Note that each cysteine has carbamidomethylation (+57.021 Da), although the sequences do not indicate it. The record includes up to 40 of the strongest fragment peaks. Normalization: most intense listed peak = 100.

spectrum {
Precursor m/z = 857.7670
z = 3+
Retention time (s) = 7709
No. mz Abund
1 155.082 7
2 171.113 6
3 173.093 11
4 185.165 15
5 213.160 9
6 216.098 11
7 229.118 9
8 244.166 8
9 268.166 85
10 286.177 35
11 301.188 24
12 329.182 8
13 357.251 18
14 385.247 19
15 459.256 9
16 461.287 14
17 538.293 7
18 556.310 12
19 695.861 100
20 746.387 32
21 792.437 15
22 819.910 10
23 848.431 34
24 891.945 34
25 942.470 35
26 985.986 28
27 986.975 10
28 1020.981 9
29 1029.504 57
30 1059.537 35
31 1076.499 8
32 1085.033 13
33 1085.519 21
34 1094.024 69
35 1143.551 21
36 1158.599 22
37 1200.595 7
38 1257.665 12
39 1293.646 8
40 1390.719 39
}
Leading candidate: ATLVESSTSGFTPGGGGSSVSMIASRK
Match probability: 99%
Elemental formula: C107H179N31O40S | Intensity explained: 81% | Bonds covered: 14 of 26 | Organism: Homo sapiens | Measured neutral mass: 2570.279 Da
Fragment ions: y15++ at 695.861, b3-H2O+ at 268.166, y23++ at 1094.024, y22++ at 1029.504, y15+ at 1390.719, b3+ at 286.177, y20++ at 942.470, y18++ at 848.431, y19++ at 891.945, y16++ at 746.387, y21++ at 985.986, y23-NH3++ at 1085.519, y24++ at 1143.551, b4+ at 385.247, a4+ at 357.251, int(LV-CO) at 185.165, y7+ at 792.437, y4+ at 461.287, y23-H2O++ at 1085.033, b2+ at 173.093, y17++ at 819.910, int(LV) at 213.160, y22-NH3++ at 1020.981, int(VE) at 229.118, y14+ at 1293.646, b2-H2O+ at 155.082

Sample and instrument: This sample is of Homo sapiens origin. Sample details: material: colorectal tissue, microdissected cells (FFPE); clinical group: cancer. The digest was prepared with trypsin. Which fragmentation method? HCD.